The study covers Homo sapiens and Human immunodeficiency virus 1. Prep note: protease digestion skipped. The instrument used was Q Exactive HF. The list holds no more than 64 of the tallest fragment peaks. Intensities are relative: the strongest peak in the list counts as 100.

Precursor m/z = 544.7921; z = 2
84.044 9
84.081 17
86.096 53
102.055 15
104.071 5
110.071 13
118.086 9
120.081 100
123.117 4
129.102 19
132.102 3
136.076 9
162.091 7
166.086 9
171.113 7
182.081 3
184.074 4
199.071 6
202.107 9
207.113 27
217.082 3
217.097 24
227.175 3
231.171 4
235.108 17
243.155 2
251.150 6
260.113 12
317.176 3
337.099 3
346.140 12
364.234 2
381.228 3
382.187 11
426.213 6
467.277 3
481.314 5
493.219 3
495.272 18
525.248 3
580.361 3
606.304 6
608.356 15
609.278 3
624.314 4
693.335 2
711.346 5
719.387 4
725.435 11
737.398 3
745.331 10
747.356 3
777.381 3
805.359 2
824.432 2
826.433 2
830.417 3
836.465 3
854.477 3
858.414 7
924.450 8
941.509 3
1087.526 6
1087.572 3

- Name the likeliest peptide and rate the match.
  FSEPFHLIV
Confidence in the match: 99%

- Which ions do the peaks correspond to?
  imm E-H2O (84.044) | imm L/I (86.096) | imm E (102.055) | imm H (110.071) | y1 (118.086) | imm F (120.081) | int SE-H2O (199.071) | a2 (207.113) | int SE (217.082) | b2-H2O (217.097) | int LI (227.175) | y2 (231.171) | b2 (235.108) | int HL (251.150) | b3-H2O (346.140) | int HLI (364.234) | int PFH (382.187) | y4 (481.314) | int PFHL (495.272) | int PFHLI (608.356) | y6 (725.435) | b6 (745.331) | a7 (830.417) | y7-H2O (836.465) | y7 (854.477) | b7 (858.414) | y8 (941.509)

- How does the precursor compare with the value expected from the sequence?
  The theoretical m/z is 544.7924, which gives an error of -0.5 ppm.

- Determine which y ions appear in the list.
  y1, y2, y4, y6, y7 and y8.

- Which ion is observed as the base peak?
  m/z 120.081 is imm F: the immonium ion of phenylalanine.

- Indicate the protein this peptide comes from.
  Fc receptor-like A (FCRLA, Q7L513, Homo sapiens), residues 67 to 75.